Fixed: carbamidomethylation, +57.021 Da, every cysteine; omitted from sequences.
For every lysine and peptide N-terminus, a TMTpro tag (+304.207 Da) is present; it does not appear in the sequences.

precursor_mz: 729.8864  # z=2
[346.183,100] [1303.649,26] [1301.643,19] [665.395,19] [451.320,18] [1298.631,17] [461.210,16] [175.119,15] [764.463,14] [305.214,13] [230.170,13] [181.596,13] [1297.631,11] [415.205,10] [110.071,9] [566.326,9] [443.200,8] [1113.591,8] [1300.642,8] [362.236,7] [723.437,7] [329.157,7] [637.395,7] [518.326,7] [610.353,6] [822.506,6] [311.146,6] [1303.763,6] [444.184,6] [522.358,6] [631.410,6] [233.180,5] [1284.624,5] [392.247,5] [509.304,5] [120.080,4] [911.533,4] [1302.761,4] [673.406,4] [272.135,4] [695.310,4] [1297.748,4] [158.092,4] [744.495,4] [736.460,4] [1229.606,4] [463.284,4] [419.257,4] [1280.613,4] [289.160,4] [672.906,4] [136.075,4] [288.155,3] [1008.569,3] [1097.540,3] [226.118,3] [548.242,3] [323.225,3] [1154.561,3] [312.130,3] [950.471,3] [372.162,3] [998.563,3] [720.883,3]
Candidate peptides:
#1 GFGVVFSN(deam)GNR, probability 99%
PTMs: deamidation on N8
Molecular formula: C59[13C]7H100N16[15N]2O19
Calculated mass: 1457.7588 Da
Precursor mass error: -0.4 ppm
Protein: Cytochrome P450 2C29 (Cyp2c29, Q64458)
Location: 109-119
Measured neutral mass: 1457.758 Da
Order taken from the database: none
Peak labels:
346.18  y3
665.40  b4
461.21  y4
175.12  y1
764.46  b5
305.21  tag ion
566.33  b3
443.20  y4-H2O
1113.59  b8
362.24  b1
329.16  y3-NH3
637.40  a4
444.18  y4-NH3
509.30  b2
120.08  imm F
911.53  b6
272.14  y2-NH3
695.31  y6
158.09  y1-NH3
289.16  y2
1097.54  y10
548.24  y5
950.47  y9
998.56  b7
720.88  precursor-H2O^2

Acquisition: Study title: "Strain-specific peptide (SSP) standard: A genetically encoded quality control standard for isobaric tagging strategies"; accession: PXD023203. Organism(s): Mus musculus. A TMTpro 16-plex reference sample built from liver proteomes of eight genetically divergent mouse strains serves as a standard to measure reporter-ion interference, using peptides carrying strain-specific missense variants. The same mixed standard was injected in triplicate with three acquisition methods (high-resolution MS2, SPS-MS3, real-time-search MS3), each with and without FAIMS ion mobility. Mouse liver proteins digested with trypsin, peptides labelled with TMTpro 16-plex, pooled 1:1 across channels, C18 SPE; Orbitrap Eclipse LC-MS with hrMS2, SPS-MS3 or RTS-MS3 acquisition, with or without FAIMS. The digestion used trypsin. Spectra from Orbitrap Eclipse, fragmentation method HCD.